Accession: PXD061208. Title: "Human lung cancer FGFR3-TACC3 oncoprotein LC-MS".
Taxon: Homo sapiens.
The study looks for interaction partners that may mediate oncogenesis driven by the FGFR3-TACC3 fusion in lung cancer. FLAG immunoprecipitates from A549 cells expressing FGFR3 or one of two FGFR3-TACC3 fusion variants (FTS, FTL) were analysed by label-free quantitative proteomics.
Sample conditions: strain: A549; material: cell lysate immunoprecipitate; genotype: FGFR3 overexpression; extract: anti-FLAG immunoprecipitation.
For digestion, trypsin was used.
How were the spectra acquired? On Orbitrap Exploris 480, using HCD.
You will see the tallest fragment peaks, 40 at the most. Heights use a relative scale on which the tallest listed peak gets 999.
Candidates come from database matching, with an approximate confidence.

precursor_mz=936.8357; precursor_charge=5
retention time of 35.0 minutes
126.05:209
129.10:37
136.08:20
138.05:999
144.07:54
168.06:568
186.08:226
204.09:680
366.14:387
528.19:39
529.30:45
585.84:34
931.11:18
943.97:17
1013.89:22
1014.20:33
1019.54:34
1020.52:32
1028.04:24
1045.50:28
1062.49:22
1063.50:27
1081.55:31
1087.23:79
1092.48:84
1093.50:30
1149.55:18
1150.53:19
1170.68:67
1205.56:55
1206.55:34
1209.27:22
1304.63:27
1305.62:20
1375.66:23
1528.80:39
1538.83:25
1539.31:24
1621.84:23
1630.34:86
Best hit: SPHRPILQAGLPAN[+1622.5816]QTAVLGSDVEFHC[+71.0371]K via the M+1 peak [90%]
Protein: Fibroblast growth factor receptor 3 (FGFR3, P22607) | Residues: 249-276
Peak annotations:
- 129.10: y(1)-H2O
- 138.05: HexNAc fragment
- 144.07: HexNAc fragment
- 168.06: HexNAc-2H2O
- 186.08: HexNAc-H2O
- 204.09: HexNAc
- 366.14: HexHexNAc
- 528.19: Hex2HexNAc
- 529.30: b(10)(2+)
- 585.84: b(11)(2+)
- 1019.54: Y0(3+)
- 1087.23: Y1(3+)
- 1092.48: y(9)
- 1170.68: b(11)
- 1205.56: y(10)
- 1304.63: y(11)
- 1375.66: y(12)
- 1528.80: Y0(2+)
- 1630.34: Y1(2+)